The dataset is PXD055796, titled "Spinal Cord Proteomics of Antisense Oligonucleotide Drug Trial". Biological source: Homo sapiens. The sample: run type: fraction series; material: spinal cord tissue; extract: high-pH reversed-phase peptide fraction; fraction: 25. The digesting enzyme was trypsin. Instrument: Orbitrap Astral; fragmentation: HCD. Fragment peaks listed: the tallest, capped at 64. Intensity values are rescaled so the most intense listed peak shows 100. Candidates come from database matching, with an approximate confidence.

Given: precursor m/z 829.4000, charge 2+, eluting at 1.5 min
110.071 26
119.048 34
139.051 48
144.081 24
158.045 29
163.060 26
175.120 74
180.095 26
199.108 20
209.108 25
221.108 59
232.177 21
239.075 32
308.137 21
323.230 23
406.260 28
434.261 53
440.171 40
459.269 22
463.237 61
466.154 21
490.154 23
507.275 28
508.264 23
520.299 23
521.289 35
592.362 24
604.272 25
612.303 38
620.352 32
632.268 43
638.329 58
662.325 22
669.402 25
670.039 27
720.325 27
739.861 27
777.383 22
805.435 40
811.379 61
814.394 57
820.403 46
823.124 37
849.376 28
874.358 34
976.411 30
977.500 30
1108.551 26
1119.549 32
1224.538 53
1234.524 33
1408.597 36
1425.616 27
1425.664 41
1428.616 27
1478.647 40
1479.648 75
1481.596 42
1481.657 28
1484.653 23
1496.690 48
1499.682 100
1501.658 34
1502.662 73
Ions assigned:
  175.12 y1 +R
  720.33 y7
  1224.54 y13
  434.26 b1 +[+304.2071]-E
  521.29 b2 +S
  620.35 b3 +V
  604.27 y13-NH3^2
  1108.55 b9-H2O
  406.26 a1
  592.36 a3
  820.40 parent-H2O^2
Plausible peptides:
1. [+304.2071]-ESVGSSSTSNEGGR (confidence 90%)
PTMs: a TMTpro tag on the N-terminus | Formula: C58[13C]7H109N19[15N]2O29 | Calculated mass: 1656.7876 Da | Error: -1.3 ppm | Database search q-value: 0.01 | Protein's organism: Homo sapiens